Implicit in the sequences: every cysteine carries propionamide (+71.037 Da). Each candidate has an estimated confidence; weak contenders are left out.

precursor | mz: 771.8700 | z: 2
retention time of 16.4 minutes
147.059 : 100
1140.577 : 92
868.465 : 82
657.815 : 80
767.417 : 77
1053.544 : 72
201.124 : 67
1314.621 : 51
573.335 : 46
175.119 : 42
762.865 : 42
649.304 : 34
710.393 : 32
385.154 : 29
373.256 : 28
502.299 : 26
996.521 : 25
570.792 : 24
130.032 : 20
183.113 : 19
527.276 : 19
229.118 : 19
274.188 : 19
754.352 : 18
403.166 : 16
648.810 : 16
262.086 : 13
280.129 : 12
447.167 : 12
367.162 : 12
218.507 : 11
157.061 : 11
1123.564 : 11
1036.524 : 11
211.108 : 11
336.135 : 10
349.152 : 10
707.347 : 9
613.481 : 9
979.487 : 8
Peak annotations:
| m/z | ion |
|---|---|
| 1140.577 | y11 |
| 868.465 | y8 |
| 657.815 | y12²⁺ |
| 767.417 | y7 |
| 1053.544 | y10 |
| 201.124 | a2 |
| 1314.621 | y12 |
| 573.335 | y5 |
| 175.119 | y1 |
| 762.865 | p-H2O²⁺ |
| 649.304 | y12-NH3²⁺ |
| 710.393 | y6 |
| 385.154 | b3-H2O |
| 373.256 | y3 |
| 502.299 | y4 |
| 996.521 | y9 |
| 570.792 | y11²⁺ |
| 527.276 | y10²⁺ |
| 229.118 | b2 |
| 274.188 | y2 |
| 403.166 | b3 |
| 648.810 | y12-H2O²⁺ |
| 262.086 | int. CS |
| 447.167 | int. CSGQ |
| 1036.524 | y10-NH3 |
| 211.108 | b2-H2O |
| 707.347 | y13²⁺ |
Potential peptides:
#1 EVCSGQTGHAEVVR	0.99
Modifications: only the fixed ones; Formula: C62H103N21O23S; Mass error: -0.1 ppm; Bonds covered: 13 of 13; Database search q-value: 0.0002

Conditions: The digest was prepared with trypsin. MS/MS acquired on Q Exactive.